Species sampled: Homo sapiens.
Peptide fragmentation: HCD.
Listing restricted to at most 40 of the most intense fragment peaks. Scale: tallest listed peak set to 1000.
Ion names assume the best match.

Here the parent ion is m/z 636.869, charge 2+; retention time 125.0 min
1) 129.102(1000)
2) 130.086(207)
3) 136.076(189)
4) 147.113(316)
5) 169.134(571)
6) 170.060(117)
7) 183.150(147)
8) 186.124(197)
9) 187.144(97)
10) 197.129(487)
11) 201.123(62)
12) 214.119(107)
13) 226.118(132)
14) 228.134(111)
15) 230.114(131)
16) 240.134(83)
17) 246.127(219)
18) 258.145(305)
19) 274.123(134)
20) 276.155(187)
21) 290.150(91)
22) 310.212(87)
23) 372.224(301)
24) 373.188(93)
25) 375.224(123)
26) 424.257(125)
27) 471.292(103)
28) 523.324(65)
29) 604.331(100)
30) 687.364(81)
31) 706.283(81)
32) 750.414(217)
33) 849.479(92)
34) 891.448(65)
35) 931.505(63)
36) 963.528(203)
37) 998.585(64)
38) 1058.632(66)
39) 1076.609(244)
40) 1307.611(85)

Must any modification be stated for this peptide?
Modifications to report: none.

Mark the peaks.
ion	m/z
y1	147.113
y3	372.224
y6	750.414
y7	849.479
y8	963.528
y9	1076.609
b2	197.129
b3	310.212
b4	424.257
b5	523.324
y1-H2O	129.102
y1-NH3	130.086
y2-NH3	258.145
a2	169.134
internal-NV-CO	186.124
internal-NV	214.119
internal-PQ	226.118
internal-LN	228.134
immonium Y	136.076

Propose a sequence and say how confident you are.
PVLNVSYKPQK
Assignment confidence: almost certain